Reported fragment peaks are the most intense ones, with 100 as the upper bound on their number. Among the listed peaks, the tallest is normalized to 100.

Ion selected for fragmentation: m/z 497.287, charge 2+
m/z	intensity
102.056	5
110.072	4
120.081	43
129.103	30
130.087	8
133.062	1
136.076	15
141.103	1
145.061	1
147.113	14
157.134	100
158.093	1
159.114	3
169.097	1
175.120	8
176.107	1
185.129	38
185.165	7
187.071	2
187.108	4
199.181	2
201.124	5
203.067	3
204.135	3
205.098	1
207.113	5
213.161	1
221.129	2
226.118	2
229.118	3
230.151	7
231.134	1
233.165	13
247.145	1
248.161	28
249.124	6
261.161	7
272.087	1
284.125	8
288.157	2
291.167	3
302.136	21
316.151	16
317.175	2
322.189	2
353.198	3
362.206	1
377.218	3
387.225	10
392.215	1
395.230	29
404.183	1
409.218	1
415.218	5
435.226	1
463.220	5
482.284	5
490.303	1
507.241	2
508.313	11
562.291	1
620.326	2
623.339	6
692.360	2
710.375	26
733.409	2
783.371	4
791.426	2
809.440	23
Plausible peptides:
1. ALVSDIFTK | 99%
Elemental formula: C46H76N10O14
Calculated mass: 992.5542 Da
Share of listed intensity explained: 83%
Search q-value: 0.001
Neutral mass: 992.559 Da
Identified fragments: 147.11 [y1] | 248.16 [y2] | 395.23 [y3] | 508.31 [y4] | 623.34 [y5] | 710.38 [y6] | 809.44 [y7] | 185.13 [b2] | 129.10 [y1-H2O] | 130.09 [y1-NH3] | 230.15 [y2-H2O] | 231.13 [y2-NH3] | 377.22 [y3-H2O] | 490.30 [y4-H2O] | 692.36 [y6-H2O] | 791.43 [y7-H2O] | 157.13 [a2] | 159.11 [internal VS-CO] | 169.10 [internal VS-H2O] | 185.17 [internal LV-CO] | 187.11 [internal VS] | 201.12 [internal DI-CO] | 203.07 [internal SD] | 213.16 [internal LV] | 221.13 [internal FT-CO] | 229.12 [internal DI] | 233.17 [internal IF-CO] | 249.12 [internal FT] | 261.16 [internal IF] | 284.13 [internal VSD-H2O] | 302.14 [internal VSD] | 316.15 [internal SDI] | 362.21 [internal IFT] | 415.22 [internal LVSD] | 463.22 [internal SDIF] | 120.08 [imm(F)]

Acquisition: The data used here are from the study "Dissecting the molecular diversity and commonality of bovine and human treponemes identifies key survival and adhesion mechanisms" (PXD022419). Sample conditions: material: cell pellet. Proteolysis was carried out with trypsin. Data were collected on Q Exactive.